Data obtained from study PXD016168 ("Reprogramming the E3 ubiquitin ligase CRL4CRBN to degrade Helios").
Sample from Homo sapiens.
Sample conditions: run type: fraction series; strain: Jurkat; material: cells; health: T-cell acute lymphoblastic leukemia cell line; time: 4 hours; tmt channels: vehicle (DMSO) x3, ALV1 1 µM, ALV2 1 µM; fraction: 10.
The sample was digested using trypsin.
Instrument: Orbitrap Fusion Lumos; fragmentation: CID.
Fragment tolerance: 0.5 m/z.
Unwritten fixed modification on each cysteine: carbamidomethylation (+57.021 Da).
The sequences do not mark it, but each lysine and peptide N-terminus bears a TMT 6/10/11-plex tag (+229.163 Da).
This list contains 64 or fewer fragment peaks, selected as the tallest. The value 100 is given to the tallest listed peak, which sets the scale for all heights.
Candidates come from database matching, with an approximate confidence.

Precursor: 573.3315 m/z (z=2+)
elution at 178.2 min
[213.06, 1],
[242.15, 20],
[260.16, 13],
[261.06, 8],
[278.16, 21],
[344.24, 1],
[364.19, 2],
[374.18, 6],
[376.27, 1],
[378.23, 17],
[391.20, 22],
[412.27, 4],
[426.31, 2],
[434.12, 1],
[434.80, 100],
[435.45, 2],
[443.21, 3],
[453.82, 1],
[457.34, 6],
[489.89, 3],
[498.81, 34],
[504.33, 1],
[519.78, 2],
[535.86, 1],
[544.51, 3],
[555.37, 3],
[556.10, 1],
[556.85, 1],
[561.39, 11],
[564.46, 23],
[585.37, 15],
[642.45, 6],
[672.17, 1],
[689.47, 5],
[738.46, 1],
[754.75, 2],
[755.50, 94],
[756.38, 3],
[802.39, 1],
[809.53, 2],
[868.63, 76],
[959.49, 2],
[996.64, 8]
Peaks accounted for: 278.16 = y2; 391.20 = y3; 561.39 = y5; 689.47 = y6; 457.34 = b2; 585.37 = b3; 642.45 = b4; 755.50 = b5; 868.63 = b6; 996.64 = b7; 260.16 = y2-H2O; 374.18 = y3-NH3; 564.46 = prec-H2O++; 756.38 = b5 13C
Leading candidate: NLQGLLQM [99%]
Modifications: only the fixed ones
Calculated monoisotopic mass: 1144.6477 Da
Precursor mass error: +0.6 ppm
Intensity explained: 58%
Bond coverage: 6 of 7
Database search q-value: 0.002
Protein match: Hsp70-binding protein 1 (HSPBP1, Q9NZL4)
Residues: 44-51
Protein's organism: Homo sapiens
Peptide ends: one end was not made by the enzyme
Residues the ladder does not order: N1-L2